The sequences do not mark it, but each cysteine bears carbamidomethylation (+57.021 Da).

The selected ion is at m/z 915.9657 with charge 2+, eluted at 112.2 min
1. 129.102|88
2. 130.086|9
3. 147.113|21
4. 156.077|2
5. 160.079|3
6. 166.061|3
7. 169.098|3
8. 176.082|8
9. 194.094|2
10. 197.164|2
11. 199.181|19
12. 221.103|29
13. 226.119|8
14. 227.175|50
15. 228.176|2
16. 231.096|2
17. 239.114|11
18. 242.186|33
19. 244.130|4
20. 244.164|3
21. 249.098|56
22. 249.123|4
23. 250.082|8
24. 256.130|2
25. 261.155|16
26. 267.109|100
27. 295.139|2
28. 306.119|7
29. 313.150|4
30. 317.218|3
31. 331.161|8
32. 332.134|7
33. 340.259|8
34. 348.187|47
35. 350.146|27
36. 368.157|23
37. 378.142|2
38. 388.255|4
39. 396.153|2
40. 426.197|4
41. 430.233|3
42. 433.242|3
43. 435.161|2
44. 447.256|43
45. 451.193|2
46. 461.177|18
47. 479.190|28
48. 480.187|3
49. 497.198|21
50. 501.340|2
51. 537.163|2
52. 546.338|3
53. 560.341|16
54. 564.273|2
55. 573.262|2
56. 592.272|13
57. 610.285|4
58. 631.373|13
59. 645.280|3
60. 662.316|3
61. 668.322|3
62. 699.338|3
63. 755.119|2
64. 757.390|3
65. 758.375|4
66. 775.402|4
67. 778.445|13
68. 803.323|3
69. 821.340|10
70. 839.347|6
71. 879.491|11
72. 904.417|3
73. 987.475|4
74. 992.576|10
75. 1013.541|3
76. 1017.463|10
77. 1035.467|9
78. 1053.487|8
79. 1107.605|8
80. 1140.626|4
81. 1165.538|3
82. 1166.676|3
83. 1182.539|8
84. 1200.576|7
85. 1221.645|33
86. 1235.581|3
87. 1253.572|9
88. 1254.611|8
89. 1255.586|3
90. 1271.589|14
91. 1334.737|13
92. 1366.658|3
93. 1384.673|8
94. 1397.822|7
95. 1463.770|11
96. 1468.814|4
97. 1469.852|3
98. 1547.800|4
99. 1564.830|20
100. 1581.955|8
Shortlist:
#1 EHTEINDLTFAIVSNK | confident
PTMs: none
Calculated monoisotopic mass: 1829.9159 Da
Mass error: +0.5 ppm
Share of listed intensity explained: 68%
Bonds covered: 14 of 15
Observed mass: 1829.917 Da
Order not shown by the fragments: E1-H2
Explained peaks: 129.102 is y1-H2O | 130.086 is y1-NH3 | 147.113 is y1 | 231.096 is internal TE | 239.114 is a2 | 244.130 is y2-NH3 | 249.098 is b2-H2O | 249.123 is internal TF | 261.155 is y2 | 267.109 is b2 | 331.161 is y3-NH3 | 348.187 is y3 | 350.146 is b3-H2O | 368.157 is b3 | 430.233 is y4-NH3 | 433.242 is internal LTFA | 447.256 is y4 | 479.190 is b4-H2O | 497.198 is b4 | 560.341 is y5 | 592.272 is b5-H2O | 610.285 is b5 | 631.373 is y6 | 778.445 is y7 | 821.340 is b7-H2O | 839.347 is b7 | 879.491 is y8 | 992.576 is y9 | 1035.467 is b9-H2O | 1053.487 is b9 | 1107.605 is y10 | 1182.539 is b10-H2O | 1221.645 is y11 | 1253.572 is b11-H2O | 1271.589 is b11 | 1334.737 is y12 | 1366.658 is b12-H2O | 1384.673 is b12 | 1463.770 is y13 | 1547.800 is y14-NH3 | 1564.830 is y14
Probable co-eluting peptide: ILLKPASEGTGVIAGGSTRPIVELAGIK (3+, m/z 916.54): 227.175 is b2 | 317.218 is y3 | 340.259 is b3 | 388.255 is y4 | 501.340 is y5 | 1166.676 is b12

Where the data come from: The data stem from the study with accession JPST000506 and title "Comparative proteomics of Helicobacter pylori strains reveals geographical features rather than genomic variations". Experimental condition: organism: Helicobacter pylori. The protease here was trypsin.